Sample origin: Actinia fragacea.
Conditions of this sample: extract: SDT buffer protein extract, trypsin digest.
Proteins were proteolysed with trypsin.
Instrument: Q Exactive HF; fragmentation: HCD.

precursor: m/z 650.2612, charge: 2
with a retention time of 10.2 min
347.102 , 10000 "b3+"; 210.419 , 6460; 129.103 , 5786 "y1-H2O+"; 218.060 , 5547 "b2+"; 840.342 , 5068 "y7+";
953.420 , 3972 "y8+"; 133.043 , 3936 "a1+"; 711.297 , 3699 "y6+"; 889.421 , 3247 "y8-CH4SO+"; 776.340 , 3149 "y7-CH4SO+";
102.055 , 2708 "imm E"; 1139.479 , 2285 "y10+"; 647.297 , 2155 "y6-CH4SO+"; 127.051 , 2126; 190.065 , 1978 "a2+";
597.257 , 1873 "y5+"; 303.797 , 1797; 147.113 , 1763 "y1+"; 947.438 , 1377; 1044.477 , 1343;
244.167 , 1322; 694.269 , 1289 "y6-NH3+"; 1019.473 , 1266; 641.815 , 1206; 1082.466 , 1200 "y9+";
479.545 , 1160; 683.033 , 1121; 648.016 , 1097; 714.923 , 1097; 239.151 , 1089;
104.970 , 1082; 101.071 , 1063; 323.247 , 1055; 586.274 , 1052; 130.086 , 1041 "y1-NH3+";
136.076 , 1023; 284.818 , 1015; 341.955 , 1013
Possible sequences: {"C[+57.0215]GELENSM[+15.9949]SEK": "fairly high"}
Precursor mass error: -3.1 ppm | Matched intensity: 67% | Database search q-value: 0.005 | Order not fixed by the main ion series: S7-E10